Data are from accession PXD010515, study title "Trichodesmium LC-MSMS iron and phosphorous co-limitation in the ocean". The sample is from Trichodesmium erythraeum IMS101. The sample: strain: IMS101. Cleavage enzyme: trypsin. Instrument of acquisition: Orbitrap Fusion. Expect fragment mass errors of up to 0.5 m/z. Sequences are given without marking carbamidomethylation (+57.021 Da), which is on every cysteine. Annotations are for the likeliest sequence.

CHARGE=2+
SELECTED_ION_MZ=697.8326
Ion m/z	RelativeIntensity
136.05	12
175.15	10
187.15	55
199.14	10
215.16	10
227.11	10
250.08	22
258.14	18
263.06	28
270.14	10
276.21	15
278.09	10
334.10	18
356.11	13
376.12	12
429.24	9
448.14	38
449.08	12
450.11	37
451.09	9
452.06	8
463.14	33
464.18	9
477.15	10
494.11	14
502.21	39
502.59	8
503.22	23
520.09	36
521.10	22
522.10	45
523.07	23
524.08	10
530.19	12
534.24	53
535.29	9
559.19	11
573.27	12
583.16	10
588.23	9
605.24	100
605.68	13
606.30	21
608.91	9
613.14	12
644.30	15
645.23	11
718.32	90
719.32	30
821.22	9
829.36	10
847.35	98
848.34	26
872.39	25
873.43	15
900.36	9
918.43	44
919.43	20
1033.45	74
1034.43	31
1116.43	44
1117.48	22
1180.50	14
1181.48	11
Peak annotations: 175.15 = y1, 376.12 = y3, 463.14 = y4, 534.24 = y5, 605.24 = y6, 718.32 = y7, 847.35 = y8, 918.43 = y9, 1033.45 = y10, 1180.50 = y11, 215.16 = b2, 477.15 = b4, 588.23 = y6-NH3, 829.36 = y8-H2O, 900.36 = y9-H2O, 530.19 = b5-H2O, 1116.43 = b11-NH3, 187.15 = a2, 334.10 = a3, 464.18 = y4 13C, 535.29 = y5 13C, 719.32 = y7 13C, 848.34 = y8 13C, 919.43 = y9 13C, 1034.43 = y10 13C, 1117.48 = b11-NH3 13C, 1181.48 = y11 13C
Rank 1: TLM[Oxidation]DAELAASNSR
Assignment confidence: 99%
PTMs: oxidation on M3; Calculated monoisotopic mass: 1393.6507 Da; Precursor mass error: -0.1 ppm; Bond coverage: 10 of 12; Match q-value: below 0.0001; Source protein: Daunorubicin resistance ABC transporter ATPase subunit (Tery_4160, Q10X58); Protein positions: 316-328; Organism: Trichodesmium erythraeum; Precursor neutral mass: 1393.651 Da